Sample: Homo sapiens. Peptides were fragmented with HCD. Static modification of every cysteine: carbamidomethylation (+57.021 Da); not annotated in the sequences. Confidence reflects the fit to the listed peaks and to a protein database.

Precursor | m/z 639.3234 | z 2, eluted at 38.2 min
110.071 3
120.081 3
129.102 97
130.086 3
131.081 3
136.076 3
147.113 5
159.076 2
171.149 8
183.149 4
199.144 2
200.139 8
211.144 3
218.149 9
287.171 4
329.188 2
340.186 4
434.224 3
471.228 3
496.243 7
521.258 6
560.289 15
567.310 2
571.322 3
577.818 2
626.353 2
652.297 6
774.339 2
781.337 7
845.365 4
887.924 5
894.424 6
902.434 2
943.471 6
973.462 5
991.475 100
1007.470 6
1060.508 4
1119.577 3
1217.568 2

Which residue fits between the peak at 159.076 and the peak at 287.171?
The difference is 128.095, which corresponds to lysine (K), residue mass 128.095.

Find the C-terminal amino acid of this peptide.
The residue is lysine (K).

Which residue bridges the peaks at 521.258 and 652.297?
They sit 131.039 apart, and that matches methionine (M) (residue mass 131.040).

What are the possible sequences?
SAKPLEMSSEAK (secure)

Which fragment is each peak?
y1-H2O+ at 129.10, y1-NH3+ at 130.09, a2+ at 131.08, y1+ at 147.11, b2+ at 159.08, int(PL-CO) at 183.15, y2-H2O+ at 200.14, int(PL) at 211.14, y2+ at 218.15, b3+ at 287.17, int(PLE) at 340.19, y4+ at 434.22, int(PLEM) at 471.23, y9++ at 496.24, y5+ at 521.26, y10++ at 560.29, b6+ at 626.35, y6+ at 652.30, y7+ at 781.34, y8+ at 894.42, y9-H2O+ at 973.46, y9+ at 991.48, y10+ at 1119.58